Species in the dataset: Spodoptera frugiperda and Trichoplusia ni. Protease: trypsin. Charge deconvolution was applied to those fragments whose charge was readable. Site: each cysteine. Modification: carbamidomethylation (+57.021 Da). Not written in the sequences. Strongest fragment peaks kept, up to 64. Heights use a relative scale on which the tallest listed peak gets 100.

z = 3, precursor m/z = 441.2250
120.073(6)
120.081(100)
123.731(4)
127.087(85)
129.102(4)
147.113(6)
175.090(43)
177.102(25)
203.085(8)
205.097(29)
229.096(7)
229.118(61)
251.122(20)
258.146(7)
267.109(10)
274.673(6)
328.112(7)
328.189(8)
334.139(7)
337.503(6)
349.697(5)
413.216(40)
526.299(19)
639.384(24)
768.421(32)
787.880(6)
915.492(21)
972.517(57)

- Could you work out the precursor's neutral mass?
  1320.653 Da [(m/z − 1.00728) × 3].

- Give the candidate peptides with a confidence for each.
  1) AMFGFELLHEK - 99%

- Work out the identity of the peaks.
  Imm-F	120.08
y1-H2O	129.10
y1	147.11
a2	175.09
int. FG-CO	177.10
b2	203.09
int. FG	205.10
y2-H2O	258.15
int. HE	267.11
int. GFE	334.14
y3	413.22
y4	526.30
y5	639.38
y6	768.42
y7	915.49
y8	972.52

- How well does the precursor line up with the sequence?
  From the calculated m/z, 441.2252, an error of -0.4 ppm follows.